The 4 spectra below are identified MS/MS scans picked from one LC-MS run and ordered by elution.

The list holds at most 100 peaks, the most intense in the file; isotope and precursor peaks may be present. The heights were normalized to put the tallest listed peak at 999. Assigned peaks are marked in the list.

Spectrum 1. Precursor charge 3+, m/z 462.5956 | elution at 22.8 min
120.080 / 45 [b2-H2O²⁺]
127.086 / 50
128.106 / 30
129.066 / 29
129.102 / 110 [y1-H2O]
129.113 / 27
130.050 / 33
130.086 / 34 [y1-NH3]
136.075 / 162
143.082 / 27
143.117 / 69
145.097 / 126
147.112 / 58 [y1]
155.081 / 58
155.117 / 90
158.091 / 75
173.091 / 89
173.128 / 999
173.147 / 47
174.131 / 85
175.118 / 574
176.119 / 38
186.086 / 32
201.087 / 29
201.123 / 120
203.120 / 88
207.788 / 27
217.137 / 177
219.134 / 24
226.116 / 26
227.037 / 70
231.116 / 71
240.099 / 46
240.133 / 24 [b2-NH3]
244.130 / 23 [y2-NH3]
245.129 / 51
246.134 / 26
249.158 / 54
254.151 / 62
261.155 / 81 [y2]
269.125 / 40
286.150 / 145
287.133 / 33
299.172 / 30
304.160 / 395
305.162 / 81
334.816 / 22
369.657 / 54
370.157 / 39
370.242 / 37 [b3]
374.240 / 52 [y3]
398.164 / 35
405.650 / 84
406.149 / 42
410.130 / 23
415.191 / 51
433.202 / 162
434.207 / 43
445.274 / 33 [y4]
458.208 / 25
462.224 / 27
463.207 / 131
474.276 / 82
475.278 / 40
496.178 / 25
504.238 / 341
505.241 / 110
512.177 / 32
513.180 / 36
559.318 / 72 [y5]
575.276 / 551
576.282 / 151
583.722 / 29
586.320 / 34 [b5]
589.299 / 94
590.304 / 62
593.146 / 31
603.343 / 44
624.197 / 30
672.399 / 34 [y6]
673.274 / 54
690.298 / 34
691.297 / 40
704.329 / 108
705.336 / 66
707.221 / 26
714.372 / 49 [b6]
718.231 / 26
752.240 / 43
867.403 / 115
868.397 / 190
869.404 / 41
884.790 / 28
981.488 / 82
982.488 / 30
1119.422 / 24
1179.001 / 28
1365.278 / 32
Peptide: KQISEQLNALNK (0.90)
Elemental formula: C59H104N18O20
Matched intensity: 8%
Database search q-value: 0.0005
From protein: Microtubule-actin cross-linking factor 1, isoforms 1/2/3/4/5 (MACF1, Q9UPN3)
Protein positions: 1505-1516

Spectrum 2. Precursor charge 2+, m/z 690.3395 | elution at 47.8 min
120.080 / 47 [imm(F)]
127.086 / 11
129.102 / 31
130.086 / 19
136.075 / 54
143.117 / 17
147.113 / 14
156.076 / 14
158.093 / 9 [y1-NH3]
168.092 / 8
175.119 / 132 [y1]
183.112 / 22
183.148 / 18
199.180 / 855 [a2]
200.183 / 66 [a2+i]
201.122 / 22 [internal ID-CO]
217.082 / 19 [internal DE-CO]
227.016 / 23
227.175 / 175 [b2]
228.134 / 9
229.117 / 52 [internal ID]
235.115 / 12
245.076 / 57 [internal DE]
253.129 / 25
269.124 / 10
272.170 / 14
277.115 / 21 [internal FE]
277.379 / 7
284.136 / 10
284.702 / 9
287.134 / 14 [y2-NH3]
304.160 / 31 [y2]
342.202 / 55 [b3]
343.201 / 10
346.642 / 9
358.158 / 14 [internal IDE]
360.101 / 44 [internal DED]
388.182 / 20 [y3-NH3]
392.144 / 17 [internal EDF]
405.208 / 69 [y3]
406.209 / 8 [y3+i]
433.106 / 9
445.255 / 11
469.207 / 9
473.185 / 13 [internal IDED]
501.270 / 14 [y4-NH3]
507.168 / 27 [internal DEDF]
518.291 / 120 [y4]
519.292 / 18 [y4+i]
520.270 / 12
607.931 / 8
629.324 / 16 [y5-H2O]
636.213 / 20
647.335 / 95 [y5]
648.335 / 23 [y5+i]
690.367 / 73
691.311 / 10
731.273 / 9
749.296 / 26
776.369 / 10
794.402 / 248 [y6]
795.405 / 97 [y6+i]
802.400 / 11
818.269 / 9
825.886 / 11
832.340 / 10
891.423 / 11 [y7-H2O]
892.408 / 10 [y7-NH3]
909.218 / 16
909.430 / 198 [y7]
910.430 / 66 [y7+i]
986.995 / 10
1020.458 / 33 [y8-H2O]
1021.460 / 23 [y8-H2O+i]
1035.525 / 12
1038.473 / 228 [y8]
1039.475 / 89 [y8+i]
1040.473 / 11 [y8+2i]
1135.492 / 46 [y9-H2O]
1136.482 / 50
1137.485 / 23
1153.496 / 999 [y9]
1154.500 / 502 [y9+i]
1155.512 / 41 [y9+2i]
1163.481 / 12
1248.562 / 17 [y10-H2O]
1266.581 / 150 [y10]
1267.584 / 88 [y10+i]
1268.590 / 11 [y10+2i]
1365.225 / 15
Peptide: IIDEDFELTER (0.99)
Elemental formula: C60H94N14O23
Matched intensity: 87%
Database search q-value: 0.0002
From protein: Myosin light chain kinase, smooth muscle (MYLK, Q15746)
Protein positions: 1550-1560

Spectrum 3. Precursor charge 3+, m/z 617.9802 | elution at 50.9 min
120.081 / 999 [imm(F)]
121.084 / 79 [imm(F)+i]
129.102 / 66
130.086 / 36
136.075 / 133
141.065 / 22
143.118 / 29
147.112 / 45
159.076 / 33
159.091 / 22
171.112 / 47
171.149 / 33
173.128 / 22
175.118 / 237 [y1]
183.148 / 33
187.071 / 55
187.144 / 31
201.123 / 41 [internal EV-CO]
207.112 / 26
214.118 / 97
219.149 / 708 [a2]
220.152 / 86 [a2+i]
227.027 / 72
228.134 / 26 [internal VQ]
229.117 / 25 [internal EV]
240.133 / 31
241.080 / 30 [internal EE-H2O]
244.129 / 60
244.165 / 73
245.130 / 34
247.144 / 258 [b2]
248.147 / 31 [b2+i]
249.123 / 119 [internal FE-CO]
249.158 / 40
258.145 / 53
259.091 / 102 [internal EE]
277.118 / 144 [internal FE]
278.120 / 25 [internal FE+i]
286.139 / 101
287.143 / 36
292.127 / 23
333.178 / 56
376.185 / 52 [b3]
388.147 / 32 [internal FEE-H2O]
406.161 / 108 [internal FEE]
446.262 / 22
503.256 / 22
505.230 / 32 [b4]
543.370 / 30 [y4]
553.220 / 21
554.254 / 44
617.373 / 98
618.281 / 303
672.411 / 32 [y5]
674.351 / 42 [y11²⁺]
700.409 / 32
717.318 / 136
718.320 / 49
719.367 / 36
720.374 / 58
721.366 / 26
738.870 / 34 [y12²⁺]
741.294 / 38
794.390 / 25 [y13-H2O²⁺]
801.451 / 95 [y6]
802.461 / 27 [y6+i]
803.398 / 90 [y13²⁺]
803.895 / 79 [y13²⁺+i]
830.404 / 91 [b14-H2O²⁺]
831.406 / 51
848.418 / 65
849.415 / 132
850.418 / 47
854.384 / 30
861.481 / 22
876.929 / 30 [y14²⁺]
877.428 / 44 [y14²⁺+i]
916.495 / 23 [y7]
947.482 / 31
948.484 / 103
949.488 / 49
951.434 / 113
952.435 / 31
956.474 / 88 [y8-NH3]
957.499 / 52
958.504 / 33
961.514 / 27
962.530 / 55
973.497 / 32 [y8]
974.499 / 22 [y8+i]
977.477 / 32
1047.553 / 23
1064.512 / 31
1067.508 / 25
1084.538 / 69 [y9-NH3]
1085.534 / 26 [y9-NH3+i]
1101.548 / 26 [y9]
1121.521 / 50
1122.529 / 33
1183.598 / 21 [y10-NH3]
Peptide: VFEEFVQGDEEVLRR (0.99)
Elemental formula: C82H126N22O27
Matched intensity: 56%
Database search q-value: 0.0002
From protein: Inositol-trisphosphate 3-kinase A (ITPKA, P23677)
Protein positions: 358-372
Likely co-fragmented peptide: ADVVESWIGEK/2 at m/z 616.81, with y1 (147.11); b2 (187.07); b3 (286.14); y3 (333.18); y4 (446.26); y6 (719.37); y8 (947.48)

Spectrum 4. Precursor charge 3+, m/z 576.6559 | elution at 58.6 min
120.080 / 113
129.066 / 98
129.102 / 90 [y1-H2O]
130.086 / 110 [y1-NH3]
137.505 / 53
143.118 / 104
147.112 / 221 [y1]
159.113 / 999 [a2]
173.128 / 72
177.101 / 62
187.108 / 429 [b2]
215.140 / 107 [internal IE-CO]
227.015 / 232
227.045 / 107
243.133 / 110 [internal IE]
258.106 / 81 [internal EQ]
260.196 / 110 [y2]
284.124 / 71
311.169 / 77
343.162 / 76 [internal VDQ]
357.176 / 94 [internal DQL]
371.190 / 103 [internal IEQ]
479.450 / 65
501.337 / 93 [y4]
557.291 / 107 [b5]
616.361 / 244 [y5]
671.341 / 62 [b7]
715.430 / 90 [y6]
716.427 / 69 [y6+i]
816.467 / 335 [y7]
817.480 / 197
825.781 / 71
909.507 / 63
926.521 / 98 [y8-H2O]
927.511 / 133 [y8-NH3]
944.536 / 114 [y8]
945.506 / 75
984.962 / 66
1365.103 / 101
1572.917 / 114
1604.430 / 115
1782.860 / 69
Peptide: SVIEQGGIQTVDQLIK (0.99)
Elemental formula: C75H130N20O26
Matched intensity: 67%
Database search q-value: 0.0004
From protein: Programmed cell death 6-interacting protein (PDCD6IP, Q8WUM4)
Protein positions: 423-438

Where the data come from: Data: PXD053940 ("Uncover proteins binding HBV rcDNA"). Species sampled: Homo sapiens. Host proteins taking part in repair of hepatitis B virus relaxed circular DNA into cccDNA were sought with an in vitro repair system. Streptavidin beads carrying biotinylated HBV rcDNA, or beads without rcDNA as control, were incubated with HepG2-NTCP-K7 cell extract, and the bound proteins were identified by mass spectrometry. Conditions of this sample: strain: HepG2-NTCP-K7; material: cell extract; time: 5 min; extract: streptavidin bead pull-down, urea elution. The peptides come from proteins digested with trypsin. Which instrument and fragmentation? Orbitrap Exploris 480 and HCD.